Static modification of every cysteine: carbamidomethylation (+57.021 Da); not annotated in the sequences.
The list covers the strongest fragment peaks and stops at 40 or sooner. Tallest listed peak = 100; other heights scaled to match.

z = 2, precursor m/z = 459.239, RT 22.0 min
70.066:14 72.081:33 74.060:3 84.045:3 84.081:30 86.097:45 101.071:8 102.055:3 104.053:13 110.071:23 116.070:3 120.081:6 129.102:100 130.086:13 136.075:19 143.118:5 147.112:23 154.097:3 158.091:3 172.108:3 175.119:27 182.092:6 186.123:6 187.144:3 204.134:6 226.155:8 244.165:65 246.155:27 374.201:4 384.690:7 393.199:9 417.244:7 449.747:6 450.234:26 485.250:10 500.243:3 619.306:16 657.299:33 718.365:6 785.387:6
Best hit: QAVSDLER, probability 98%
PTMs: none
Elemental formula: C37H64N12O15
Share of listed intensity explained: 29%
Bonds covered: 4 of 7
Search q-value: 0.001
Protein: Coiled-coil domain-containing protein 39 (100117449, A0A7M7G2V7)
Location: 785-792
Taxon: Nasonia vitripennis
Order not shown by the fragments: Q1-A2, S4-D5, L6-E7
Fragment ions: imm(V) at 72.081; imm(E-H2O) at 84.045; imm(L/I) at 86.097; a1 at 101.071; imm(E) at 102.055; y1-NH3 at 158.091; a2 at 172.108; y1 at 175.119; b2-H2O at 182.092; y3 at 417.244; precursor-H2O^2 at 450.234; y5 at 619.306; y6 at 718.365

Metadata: This sample is of Nasonia vitripennis origin. Protease for the digest: trypsin. Spectra from Q Exactive HF.